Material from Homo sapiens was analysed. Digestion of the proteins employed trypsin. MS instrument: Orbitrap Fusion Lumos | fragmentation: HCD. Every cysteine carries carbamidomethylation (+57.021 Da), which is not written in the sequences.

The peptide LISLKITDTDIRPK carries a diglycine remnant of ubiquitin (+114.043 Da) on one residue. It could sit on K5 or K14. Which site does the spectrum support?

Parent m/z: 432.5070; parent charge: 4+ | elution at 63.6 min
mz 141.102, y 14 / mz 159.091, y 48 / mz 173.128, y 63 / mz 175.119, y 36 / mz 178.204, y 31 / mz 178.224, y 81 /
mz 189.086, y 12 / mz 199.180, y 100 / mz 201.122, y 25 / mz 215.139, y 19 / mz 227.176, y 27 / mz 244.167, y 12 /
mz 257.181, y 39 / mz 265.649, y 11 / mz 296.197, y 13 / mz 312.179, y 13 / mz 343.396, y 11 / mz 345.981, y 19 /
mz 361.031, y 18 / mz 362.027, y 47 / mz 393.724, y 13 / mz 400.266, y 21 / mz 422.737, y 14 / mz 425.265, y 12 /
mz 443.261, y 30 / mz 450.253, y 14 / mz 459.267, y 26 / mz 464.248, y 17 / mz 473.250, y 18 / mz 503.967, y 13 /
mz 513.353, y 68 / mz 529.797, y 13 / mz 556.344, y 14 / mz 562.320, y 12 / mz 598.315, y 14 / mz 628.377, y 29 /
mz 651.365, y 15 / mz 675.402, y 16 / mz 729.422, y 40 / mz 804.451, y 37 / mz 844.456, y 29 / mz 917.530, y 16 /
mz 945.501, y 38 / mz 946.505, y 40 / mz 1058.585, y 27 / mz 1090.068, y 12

Site = K5; peptide = LISLK[GG]ITDTDIRPK. Supporting ion data: y4^2 at 257.181, y4 at 513.353 and y6 at 729.422. Fit: K5, not K14.

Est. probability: 0.99
Fragment ions: y2 244.167, y3 400.266, y4 513.353, y4^2 257.181, y5 628.377, y6 729.422, y7 844.456, y7^2 422.737, y8 945.501, y8^2 473.250, y9 1058.585, y9^2 529.797, b2 227.176, y8-H2O^2 464.248, b3-H2O 296.197, a2 199.180, int(IS-CO) 173.128, int(IS) 201.122, int(IT) 215.139, int(SLK[GG]) 443.261, int(ISLK[GG]) 556.344, y8 isotope 946.505